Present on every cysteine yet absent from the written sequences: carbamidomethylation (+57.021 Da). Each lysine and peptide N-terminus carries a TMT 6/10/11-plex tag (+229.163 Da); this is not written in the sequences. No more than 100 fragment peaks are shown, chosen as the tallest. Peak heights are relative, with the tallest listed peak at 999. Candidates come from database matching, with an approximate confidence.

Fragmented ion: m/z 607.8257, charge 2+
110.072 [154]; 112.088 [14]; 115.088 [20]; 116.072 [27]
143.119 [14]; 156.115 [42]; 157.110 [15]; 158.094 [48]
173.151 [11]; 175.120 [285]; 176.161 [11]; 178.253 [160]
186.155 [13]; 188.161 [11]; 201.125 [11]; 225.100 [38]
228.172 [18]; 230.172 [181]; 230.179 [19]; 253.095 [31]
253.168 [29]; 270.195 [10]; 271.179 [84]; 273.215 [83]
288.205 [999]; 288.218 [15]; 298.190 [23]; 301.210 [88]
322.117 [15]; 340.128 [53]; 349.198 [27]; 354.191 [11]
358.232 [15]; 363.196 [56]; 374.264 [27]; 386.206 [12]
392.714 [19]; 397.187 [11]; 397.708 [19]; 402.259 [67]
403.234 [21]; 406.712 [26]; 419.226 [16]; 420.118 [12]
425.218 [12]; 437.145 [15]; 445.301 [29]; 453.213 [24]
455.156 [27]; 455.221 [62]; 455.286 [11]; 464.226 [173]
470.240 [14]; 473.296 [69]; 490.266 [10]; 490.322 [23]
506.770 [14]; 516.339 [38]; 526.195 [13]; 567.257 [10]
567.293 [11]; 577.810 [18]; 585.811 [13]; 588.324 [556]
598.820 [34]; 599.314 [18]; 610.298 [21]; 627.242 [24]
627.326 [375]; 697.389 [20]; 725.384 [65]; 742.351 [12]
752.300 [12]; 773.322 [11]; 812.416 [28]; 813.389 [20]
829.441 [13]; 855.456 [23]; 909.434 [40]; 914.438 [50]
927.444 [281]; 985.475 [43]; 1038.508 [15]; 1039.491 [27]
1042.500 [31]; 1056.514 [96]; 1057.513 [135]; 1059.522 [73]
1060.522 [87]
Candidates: {"ATADHSDLR": "high, 99%"}
PTMs: only the fixed ones
Error: +9.4 ppm
Source protein: Alanine racemase (Dhaf_1342, B8G280)
Location: 164-172
Species: Desulfitobacterium hafniense
Measured neutral mass: 1213.637 Da
Specificity: one end was not made by the enzyme
Stretches of unproven order: none
Peaks accounted for:
immonium H 110.07
immonium R-NH3 112.09
y1-H2O 157.11
y1-NH3 158.09
y1 175.12
int. HS 225.10
intact tag 230.17
int. DH 253.10
y2-H2O 270.20
y2-NH3 271.18
a1 273.22
y2 288.21
b1 301.21
int. DHS-H2O 322.12
int. DHS 340.13
b5-H2O 2+ 354.19
b5 2+ 363.20
a2 374.26
y3-NH3 386.21
b6-H2O 2+ 397.71
b2 402.26
y3 403.23
b6 2+ 406.71
a3 445.30
int. HSDL 453.21
int. DHSD 455.16
b7-H2O 2+ 455.22
b3-H2O 455.29
b7 2+ 464.23
b3 473.30
y4 490.27
b4 588.32
p-H2O 2+ 598.82
p-NH3 2+ 599.31
y5-NH3 610.30
y5 627.33
a5 697.39
b5 725.38
y6 742.35
b6 812.42
y7 813.39
b7-H2O 909.43
y8 914.44
b7 927.44

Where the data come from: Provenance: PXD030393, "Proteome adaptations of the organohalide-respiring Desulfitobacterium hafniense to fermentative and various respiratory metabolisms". The biological material was derived from Desulfitobacterium hafniense DCB-2. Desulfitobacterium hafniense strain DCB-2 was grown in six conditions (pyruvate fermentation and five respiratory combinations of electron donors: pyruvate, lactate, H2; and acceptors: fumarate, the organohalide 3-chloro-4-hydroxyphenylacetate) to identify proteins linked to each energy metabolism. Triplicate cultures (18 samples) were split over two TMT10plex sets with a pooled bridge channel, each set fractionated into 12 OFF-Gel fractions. Enzyme: trypsin. MS/MS on Orbitrap Fusion Lumos, fragmentation by HCD.